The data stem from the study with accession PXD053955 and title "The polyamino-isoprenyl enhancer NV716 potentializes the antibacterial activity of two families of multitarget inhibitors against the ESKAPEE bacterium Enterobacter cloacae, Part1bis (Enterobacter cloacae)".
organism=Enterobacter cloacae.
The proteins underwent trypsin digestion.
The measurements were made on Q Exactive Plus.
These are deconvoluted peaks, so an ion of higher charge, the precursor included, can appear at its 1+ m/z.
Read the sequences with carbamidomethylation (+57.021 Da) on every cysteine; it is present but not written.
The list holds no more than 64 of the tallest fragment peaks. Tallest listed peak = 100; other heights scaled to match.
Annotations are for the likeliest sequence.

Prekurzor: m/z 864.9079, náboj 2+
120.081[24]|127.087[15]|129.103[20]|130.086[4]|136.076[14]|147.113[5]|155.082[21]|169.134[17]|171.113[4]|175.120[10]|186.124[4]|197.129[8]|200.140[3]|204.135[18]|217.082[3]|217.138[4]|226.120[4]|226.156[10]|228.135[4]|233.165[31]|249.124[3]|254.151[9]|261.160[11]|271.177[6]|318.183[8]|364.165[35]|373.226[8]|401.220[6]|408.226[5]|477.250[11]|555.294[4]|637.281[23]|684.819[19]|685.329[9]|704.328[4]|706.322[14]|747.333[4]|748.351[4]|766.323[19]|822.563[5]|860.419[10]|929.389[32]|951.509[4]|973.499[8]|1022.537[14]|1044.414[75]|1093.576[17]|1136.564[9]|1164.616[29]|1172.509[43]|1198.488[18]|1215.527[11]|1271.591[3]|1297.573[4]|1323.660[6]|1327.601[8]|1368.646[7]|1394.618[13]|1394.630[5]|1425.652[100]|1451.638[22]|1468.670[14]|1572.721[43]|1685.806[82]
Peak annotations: y1+ +K at 147.11 | y2+ +G at 204.14 | y3+ +C at 364.17 | y4+ +L at 477.25 | y5+ +C at 637.28 | y6+ +E at 766.32 | y7+ +Y at 929.39 | y8+ +D at 1044.41 | y9+ +K[Carbamyl] at 1215.53 | y11++ +PV at 706.32 | y12+ +G at 1468.67 | b2+ +IF at 261.16 | b3+ +G at 318.18 | y1-H2O+ at 129.10 | y1-NH3+ at 130.09 | y2-H2O+ at 186.12 | y9-NH3+ at 1198.49 | y11-NH3+ at 1394.62 | y12-NH3+ at 1451.64 | a2+ at 233.17 | int. GP-CO at 127.09 | int. GP at 155.08 | int. PV-CO at 169.13 | int. PV at 197.13 | int. GPV at 254.15 | int. VK[Carbamyl] at 271.18 | int. FGPV at 401.22 | immonium F at 120.08 | immonium Y at 136.08
Match: IFGPVK[Carbamyl]DYECLCGK
Conf.: probable
Chemical formula: C76H117N19O23S2 | Calculated mass: 1727.8011 Da | Mass error: +0.1 ppm | Matched intensity: 50% | Protein: DNA-directed RNA polymerase subunit beta' (rpoC, A0A7H8UAG5) | Observed mass: 1727.801 Da | Order taken from the database: I1-F2, P4-V5